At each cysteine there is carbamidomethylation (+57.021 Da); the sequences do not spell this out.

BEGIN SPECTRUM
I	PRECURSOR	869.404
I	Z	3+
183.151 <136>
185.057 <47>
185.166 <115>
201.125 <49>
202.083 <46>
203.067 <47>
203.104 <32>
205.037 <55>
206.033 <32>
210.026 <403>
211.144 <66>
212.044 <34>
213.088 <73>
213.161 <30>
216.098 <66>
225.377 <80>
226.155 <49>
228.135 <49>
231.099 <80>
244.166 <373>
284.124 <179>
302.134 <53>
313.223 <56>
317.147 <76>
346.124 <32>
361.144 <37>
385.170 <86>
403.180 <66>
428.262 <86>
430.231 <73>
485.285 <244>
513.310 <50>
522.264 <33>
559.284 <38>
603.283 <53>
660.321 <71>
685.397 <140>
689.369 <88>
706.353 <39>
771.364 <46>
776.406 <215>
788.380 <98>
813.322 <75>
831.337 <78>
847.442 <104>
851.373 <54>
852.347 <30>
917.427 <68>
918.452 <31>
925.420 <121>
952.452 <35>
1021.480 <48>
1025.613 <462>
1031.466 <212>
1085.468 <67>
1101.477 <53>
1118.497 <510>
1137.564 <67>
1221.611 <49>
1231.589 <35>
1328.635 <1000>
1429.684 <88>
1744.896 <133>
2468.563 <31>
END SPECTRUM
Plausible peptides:
1. DSVTETESISQTPISNEQTEGEPK | 0.99
Modifications: none
Formula: C106H172N28O48
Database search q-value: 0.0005
Protein match: Signal recognition particle subunit SRP68 (SRP68, P38687)
Location: 565-588
Organism: Saccharomyces cerevisiae
Observed mass: 2605.190 Da
Order taken from the database: D1-S2, E5-Q11, T19-E20, G21-E22, P23-K24
Peaks accounted for:
- 244.17: y2+ +PK
- 430.23: y4+ +GE
- 660.32: y6+ +TE
- 788.38: y7+ +Q
- 917.43: y8+ +E
- 1031.47: y9+ +N
- 1118.50: y10+ +S
- 1231.59: y11+ +I
- 1328.64: y12+ +P
- 1429.68: y13+ +T
- 203.07: b2+ +DS
- 302.13: b3+ +V
- 403.18: b4+ +T
- 226.16: y2-H2O+
- 1101.48: y10-NH3+
- 185.06: b2-H2O+
- 284.12: b3-H2O+
- 385.17: b4-H2O+
- 831.34: b8-H2O+
- 183.15: internal PI-CO
- 201.13: internal VT
- 202.08: internal SN
- 203.10: internal TE-CO
- 211.14: internal PI
- 213.09: internal TE-H2O
- 216.10: internal SQ
- 231.10: internal TE
- 317.15: internal SQT

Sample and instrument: The study covers Chlamydomonas reinhardtii and Saccharomyces cerevisiae. Experimental condition: material: cell lysate; medium: full medium with 2% glucose; extract: GFP-Trap co-immunoprecipitation, on-bead tryptic digest. The protease used was trypsin. The spectra were recorded on Q Exactive HF. Charge deconvolution was applied to those fragments whose charge was readable.